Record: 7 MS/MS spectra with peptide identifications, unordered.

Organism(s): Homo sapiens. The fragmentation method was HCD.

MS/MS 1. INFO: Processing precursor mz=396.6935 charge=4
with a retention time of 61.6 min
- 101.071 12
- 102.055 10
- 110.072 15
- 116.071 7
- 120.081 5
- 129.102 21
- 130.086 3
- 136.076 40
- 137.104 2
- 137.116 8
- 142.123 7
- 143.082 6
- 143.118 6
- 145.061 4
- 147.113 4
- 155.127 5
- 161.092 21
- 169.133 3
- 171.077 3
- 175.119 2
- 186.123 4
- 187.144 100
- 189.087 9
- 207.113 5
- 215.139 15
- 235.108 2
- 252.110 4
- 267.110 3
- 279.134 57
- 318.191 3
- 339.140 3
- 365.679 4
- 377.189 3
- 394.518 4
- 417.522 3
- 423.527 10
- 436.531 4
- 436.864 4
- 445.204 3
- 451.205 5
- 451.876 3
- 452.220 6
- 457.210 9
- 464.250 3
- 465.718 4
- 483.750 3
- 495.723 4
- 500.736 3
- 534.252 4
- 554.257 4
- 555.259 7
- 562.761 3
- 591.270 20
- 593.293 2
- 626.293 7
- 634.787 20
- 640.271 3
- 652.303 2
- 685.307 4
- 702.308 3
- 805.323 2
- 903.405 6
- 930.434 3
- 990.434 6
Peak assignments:
m/z 187.14: a2
m/z 279.13: y2
m/z 136.08: Y immonium
m/z 161.09: internal-TS-CO
m/z 591.27: y11++
m/z 634.79: y12++
m/z 215.14: b2
m/z 110.07: H immonium
m/z 102.06: E immonium
m/z 423.53: y12+++
m/z 189.09: internal-TS
m/z 457.21: y13+++
m/z 145.06: internal-SG
m/z 394.52: y11+++
m/z 186.12: internal-GK
m/z 685.31: y13++
m/z 252.11: internal-GGH
m/z 534.25: y9++
m/z 365.68: y6++
m/z 465.72: y8++
m/z 464.25: y4
m/z 562.76: y10++
m/z 171.08: internal-TS-H2O
m/z 930.43: y8
m/z 339.14: internal-SGGH
m/z 267.11: internal-EH
m/z 593.29: y5
Match: TLTSGGHAEHEGKPY
P(correct): 99%
Protein: Cysteine-rich protein 1 (CRIP1, P50238)
Organism: Homo sapiens
Order not shown by the fragments: T1-L2, A8-E9, G12-K13, P14-Y15

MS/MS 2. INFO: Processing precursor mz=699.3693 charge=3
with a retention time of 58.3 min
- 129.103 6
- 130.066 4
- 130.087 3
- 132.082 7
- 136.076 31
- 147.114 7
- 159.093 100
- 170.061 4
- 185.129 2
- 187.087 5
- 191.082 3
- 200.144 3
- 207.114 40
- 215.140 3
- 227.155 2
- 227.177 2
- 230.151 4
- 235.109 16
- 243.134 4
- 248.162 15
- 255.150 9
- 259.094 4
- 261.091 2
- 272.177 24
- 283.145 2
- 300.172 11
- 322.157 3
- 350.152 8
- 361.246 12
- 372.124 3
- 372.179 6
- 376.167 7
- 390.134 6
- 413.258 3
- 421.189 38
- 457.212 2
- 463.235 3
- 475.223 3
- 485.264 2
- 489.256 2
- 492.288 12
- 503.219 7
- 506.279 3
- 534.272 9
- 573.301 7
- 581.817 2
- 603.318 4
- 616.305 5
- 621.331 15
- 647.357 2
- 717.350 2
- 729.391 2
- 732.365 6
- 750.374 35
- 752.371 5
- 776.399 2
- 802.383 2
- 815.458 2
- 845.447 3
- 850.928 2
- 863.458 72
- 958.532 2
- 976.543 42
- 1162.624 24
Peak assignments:
m/z 159.09: W immonium
m/z 863.46: y7
m/z 976.54: y8
m/z 207.11: internal-AY-CO
m/z 421.19: internal-AYW
m/z 750.37: y6
m/z 136.08: Y immonium
m/z 1162.62: y9
m/z 272.18: internal-WL-CO
m/z 235.11: internal-AY
m/z 248.16: y2
m/z 621.33: y5
m/z 492.29: y4
m/z 361.25: y3
m/z 300.17: internal-WL
m/z 534.27: internal-AYWL
m/z 350.15: internal-YW
m/z 503.22: internal-LEEM
m/z 573.30: y9-NH3++
m/z 147.11: y1
m/z 372.18: internal-LEE
m/z 129.10: y1-H2O
m/z 732.37: y6-H2O
m/z 390.13: internal-EEM
m/z 243.13: internal-LE
m/z 259.09: internal-EE
m/z 230.15: y2-H2O
m/z 603.32: y5-H2O
m/z 322.16: internal-YW-CO
m/z 130.09: y1-NH3
m/z 475.22: internal-EMLT
m/z 413.26: internal-WLL
m/z 372.12: internal-EEM-H2O
m/z 845.45: y7-H2O
m/z 215.14: internal-LT
m/z 463.24: internal-YWL
m/z 485.26: internal-LLEE
m/z 227.18: internal-LL
m/z 261.09: internal-EM
m/z 581.82: y9++
m/z 958.53: y8-H2O
m/z 729.39: b12-H2O++
Match: (ac)-GKKTDKAYWLLEEMLTK
P(correct): 90%
Protein: BAG family molecular chaperone regulator 4 (BAG4, O95429)
Organism: Homo sapiens
Order not shown by the fragments: G1-Y8

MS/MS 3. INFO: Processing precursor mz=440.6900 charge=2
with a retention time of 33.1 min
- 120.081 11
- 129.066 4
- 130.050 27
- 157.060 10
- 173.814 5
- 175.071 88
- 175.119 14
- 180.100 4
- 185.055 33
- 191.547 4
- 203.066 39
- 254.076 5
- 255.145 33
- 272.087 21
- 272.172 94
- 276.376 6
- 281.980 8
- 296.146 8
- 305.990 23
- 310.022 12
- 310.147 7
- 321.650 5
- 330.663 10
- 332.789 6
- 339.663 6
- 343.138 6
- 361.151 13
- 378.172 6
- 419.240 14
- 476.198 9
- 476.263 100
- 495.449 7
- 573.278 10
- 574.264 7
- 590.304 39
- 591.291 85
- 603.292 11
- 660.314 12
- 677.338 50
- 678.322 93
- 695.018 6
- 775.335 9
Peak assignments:
m/z 476.26: y4
m/z 272.17: y2
m/z 678.32: y6
m/z 175.07: a2
m/z 591.29: y5
m/z 203.07: b2
m/z 185.06: b2-H2O
m/z 255.15: y2-NH3
m/z 272.09: b3-H2O
m/z 419.24: y3
m/z 175.12: y1
m/z 660.31: y6-H2O
m/z 120.08: F immonium
m/z 330.66: y6-H2O++
m/z 296.15: y5++
m/z 574.26: y5-NH3
m/z 339.66: y6++
Match: DSSN(deam)GFPR
P(correct): 90%
Protein: Cytosolic arginine sensor for mTORC1 subunit 1 (CASTOR1, Q8WTX7)
Organism: Homo sapiens
Order not shown by the fragments: D1-S2

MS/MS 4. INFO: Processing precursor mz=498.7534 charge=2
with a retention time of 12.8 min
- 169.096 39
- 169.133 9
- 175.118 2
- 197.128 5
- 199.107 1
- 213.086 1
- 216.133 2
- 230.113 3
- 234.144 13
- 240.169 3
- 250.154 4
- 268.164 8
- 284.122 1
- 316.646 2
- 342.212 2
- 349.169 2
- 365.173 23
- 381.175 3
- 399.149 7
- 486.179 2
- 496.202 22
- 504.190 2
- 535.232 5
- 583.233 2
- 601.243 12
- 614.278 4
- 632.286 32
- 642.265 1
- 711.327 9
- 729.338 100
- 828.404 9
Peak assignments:
m/z 729.34: y7
m/z 169.10: b2
m/z 632.29: y6
m/z 365.17: y7++
m/z 496.20: internal-PPGED
m/z 234.14: y2
m/z 828.40: y8
m/z 169.13: internal-PV-CO
m/z 711.33: y7-H2O
m/z 268.16: b3
m/z 399.15: internal-PGED
m/z 197.13: internal-PV
m/z 535.23: y5
m/z 250.15: b3-H2O
m/z 614.28: y6-H2O
m/z 381.18: internal-PPGE
m/z 240.17: a3
m/z 316.65: y6++
m/z 486.18: internal-PGEDS
m/z 583.23: internal-PPGEDS
m/z 216.13: y2-H2O
m/z 349.17: y3
m/z 284.12: internal-PGE
Match: APVPPGEDSK
P(correct): 99%
Protein: Interleukin-6 (IL6, P05231)
Organism: Homo sapiens
Order not shown by the fragments: A1-P2, G6-E7, S9-K10

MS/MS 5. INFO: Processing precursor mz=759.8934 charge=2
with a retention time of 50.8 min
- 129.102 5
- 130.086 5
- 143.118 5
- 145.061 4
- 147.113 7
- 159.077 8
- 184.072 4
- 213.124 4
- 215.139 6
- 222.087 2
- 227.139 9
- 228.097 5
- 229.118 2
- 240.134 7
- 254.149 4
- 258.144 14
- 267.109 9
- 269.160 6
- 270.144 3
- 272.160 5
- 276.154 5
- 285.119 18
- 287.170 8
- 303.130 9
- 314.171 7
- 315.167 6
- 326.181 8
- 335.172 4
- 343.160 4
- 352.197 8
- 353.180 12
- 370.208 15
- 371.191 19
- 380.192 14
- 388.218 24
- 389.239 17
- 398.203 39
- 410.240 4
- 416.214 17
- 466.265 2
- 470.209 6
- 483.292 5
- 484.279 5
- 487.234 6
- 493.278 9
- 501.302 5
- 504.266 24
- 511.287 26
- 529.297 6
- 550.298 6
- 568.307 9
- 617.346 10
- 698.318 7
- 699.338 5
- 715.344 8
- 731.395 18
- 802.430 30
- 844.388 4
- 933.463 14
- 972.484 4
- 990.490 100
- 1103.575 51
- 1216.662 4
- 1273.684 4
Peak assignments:
m/z 990.49: y9
m/z 1103.58: y10
m/z 398.20: b5-H2O
m/z 802.43: y7
m/z 511.29: b6-H2O
m/z 388.22: a5
m/z 504.27: y4
m/z 285.12: b4-H2O
m/z 731.40: y6
m/z 416.21: b5
m/z 389.24: y3
m/z 258.14: y2-H2O
m/z 933.46: y8
m/z 617.35: y5
m/z 568.31: b7-H2O
m/z 303.13: b4
m/z 159.08: b2
m/z 147.11: y1
m/z 487.23: y4-NH3
m/z 529.30: b6
m/z 315.17: internal-GSGL
m/z 276.15: y2
m/z 130.09: y1-NH3
m/z 228.10: b3-H2O
m/z 129.10: y1-H2O
m/z 501.30: a6
m/z 1273.68: y12
m/z 145.06: internal-GS
m/z 1216.66: y11
m/z 972.48: y9-H2O
m/z 343.16: internal-NID
m/z 229.12: internal-ID
Match: TGSGLLGMANIDLEK
P(correct): 99%
Protein: Tumor necrosis factor receptor superfamily member 17 (TNFRSF17, Q02223)
Organism: Homo sapiens
Order not shown by the fragments: T1-G2

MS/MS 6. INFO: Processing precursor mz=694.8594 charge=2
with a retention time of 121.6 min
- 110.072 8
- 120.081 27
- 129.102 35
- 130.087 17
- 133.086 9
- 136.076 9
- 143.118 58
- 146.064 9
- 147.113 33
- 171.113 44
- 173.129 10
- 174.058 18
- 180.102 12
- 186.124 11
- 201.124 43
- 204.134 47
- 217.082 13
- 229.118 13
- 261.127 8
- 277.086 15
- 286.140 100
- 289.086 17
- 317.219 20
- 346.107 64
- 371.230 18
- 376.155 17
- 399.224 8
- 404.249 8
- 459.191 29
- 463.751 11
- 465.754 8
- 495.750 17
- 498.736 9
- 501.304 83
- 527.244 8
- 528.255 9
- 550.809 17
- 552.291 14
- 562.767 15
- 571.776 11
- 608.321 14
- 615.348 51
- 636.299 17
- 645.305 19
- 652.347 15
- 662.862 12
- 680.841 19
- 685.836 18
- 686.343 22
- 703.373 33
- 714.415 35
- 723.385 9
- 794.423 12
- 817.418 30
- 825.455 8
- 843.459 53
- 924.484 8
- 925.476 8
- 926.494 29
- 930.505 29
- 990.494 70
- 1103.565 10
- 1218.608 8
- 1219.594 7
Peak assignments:
m/z 286.14: b3
m/z 501.30: y5
m/z 990.49: y9
m/z 143.12: a2
m/z 843.46: y8
m/z 615.35: y6
m/z 204.13: y2
m/z 171.11: b2
m/z 201.12: internal-SL
m/z 714.42: y7
m/z 129.10: y1-H2O
m/z 147.11: y1
m/z 926.49: y9-CH4SO
m/z 686.34: prec-NH3++
m/z 317.22: y3
m/z 371.23: a4
m/z 495.75: y9++
m/z 376.16: internal-DIM(ox)
m/z 130.09: y1-NH3
m/z 277.09: internal-M(ox)E
m/z 552.29: y10++
m/z 229.12: internal-LD
m/z 662.86: prec-CH4SO++
m/z 463.75: y9-CH4SO++
m/z 186.12: y2-H2O
m/z 173.13: internal-SL-CO
m/z 528.26: b5-H2O
m/z 261.13: internal-IM(ox)
m/z 825.46: y8-H2O
m/z 1218.61: y11
m/z 404.25: y4
m/z 399.22: b4
Match: GLDIM(ox)EVNPSLGK
P(correct): 99%
Protein: Arginase-1 (ARG1, P05089)
Organism: Homo sapiens
Order not shown by the fragments: G1-L2

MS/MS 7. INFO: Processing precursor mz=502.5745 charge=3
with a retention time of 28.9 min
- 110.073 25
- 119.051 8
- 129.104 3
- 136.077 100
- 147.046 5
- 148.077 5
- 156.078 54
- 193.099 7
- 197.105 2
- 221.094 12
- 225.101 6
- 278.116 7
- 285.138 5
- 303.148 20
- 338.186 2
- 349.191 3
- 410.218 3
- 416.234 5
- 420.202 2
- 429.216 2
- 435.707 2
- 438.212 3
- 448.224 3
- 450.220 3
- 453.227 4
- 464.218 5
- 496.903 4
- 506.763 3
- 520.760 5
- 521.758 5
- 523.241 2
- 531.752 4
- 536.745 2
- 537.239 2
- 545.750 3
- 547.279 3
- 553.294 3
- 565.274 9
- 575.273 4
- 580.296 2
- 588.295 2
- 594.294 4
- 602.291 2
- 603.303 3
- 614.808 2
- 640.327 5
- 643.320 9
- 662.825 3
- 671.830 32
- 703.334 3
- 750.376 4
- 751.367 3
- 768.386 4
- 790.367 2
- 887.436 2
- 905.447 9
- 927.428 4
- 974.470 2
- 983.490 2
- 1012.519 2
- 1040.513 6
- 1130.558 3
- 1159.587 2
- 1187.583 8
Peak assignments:
m/z 136.08: Y immonium
m/z 156.08: y1
m/z 671.83: y12++
m/z 110.07: H immonium
m/z 303.15: y2
m/z 221.09: b2
m/z 643.32: y11++
m/z 905.45: y7
m/z 565.27: y9++
m/z 193.10: a2
m/z 278.12: b3
m/z 225.10: internal-SH
m/z 521.76: y8++
m/z 285.14: y2-H2O
m/z 640.33: y5
m/z 416.23: y3
m/z 464.22: b5
m/z 453.23: y7++
m/z 496.90: prec-NH3+++
m/z 750.38: y6-H2O
m/z 768.39: y6
m/z 751.37: y6-NH3
m/z 545.75: b10++
m/z 448.22: y12+++
m/z 662.83: y12-H2O++
m/z 553.29: y4
m/z 338.19: internal-SHL
m/z 429.22: y11+++
m/z 602.29: b11++
m/z 537.24: b10-NH3++
m/z 614.81: y10++
m/z 197.11: internal-SH-CO
m/z 887.44: y7-H2O
m/z 536.75: b10-H2O++
Match: YGGVSHHQSHLFH
P(correct): 99%
Protein: Carbohydrate sulfotransferase 9 (CHST9, Q7L1S5)
Organism: Homo sapiens
Order not shown by the fragments: none